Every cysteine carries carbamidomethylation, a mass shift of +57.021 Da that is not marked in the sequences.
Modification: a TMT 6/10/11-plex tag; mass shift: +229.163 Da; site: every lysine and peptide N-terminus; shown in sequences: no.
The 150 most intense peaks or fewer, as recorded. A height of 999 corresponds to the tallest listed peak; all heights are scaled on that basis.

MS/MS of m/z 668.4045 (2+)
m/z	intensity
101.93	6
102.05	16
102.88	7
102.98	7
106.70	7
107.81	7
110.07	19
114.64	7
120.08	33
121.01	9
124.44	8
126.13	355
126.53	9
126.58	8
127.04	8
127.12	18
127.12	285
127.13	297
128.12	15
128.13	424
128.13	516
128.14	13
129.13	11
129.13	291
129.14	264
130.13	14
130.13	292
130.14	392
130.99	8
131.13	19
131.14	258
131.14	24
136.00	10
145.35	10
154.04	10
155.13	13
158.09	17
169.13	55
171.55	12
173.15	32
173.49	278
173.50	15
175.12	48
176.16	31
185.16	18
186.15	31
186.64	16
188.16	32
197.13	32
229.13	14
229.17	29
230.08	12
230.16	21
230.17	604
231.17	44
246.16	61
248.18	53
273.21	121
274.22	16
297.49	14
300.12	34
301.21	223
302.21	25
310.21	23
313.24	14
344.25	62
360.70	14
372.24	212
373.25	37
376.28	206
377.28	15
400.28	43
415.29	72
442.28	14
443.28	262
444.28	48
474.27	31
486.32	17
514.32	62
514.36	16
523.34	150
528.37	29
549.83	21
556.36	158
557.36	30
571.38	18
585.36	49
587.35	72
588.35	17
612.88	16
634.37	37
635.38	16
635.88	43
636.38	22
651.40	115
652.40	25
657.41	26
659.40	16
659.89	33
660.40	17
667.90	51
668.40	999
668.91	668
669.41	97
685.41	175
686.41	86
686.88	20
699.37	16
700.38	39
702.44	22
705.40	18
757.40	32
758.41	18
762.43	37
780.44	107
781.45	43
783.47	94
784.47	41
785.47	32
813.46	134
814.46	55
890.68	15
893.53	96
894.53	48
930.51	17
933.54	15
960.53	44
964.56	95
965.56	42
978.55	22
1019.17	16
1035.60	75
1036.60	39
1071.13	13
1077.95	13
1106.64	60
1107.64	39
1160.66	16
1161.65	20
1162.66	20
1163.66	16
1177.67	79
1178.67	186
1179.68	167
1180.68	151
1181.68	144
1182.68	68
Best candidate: AAALEQFK (0.99)
Mods: only the fixed ones
Calculated mass: 1334.7964 Da
Precursor mass error: -1.4 ppm
Backbone bonds with an ion: 7 of 7
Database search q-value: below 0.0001
Precursor neutral mass: 1334.794 Da
Order not fixed by the main ion series: none
Peak annotations: imm. E 102.05; imm. F 120.08; tag reporter 126.13; tag reporter 127.12; tag reporter 127.12; tag reporter 127.13; tag reporter 128.12; tag reporter 128.13; tag reporter 128.13; tag reporter 128.14; tag reporter 129.13; tag reporter 129.13; tag reporter 129.14; tag reporter 130.13; tag reporter 130.13; tag reporter 130.14; tag reporter 131.13; tag reporter 131.14; tag reporter 131.14; intact tag 230.17; intact tag M+1 231.17; a1 273.21; a1 M+1 274.22; b1 301.21; b1 M+1 302.21; a2 344.25; b2 372.24; b2 M+1 373.25; y1 376.28; y1 M+1 377.28; a3 415.29; b3 443.28; b3 M+1 444.28; y2 523.34; a4 528.37; b4 556.36; b4 M+1 557.36; y3-NH3 634.37; y3-NH3 M+1 635.38; y3 651.40; y3 M+1 652.40; a5 657.41; precursor-H2O^2+ 659.40; precursor-NH3^2+ 659.89; precursor-NH3^2+ M+1 660.40; precursor^2+ 668.40; precursor^2+ M+1 668.91; precursor^2+ M+2 669.41; b5 685.41; b5 M+1 686.41; y4-H2O 762.43; y4 780.44; y4 M+1 781.45; a6 785.47; b6 813.46; b6 M+1 814.46; y5 893.53; y5 M+1 894.53; b7 960.53; y6 964.56; y6 M+1 965.56; y7 1035.60; y7 M+1 1036.60

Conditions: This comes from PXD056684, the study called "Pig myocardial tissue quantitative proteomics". Organism: Sus scrofa domesticus. The sample: strain: Large White; material: myocardial tissue. Proteolysis was carried out with trypsin. These are HCD spectra acquired on Orbitrap Fusion.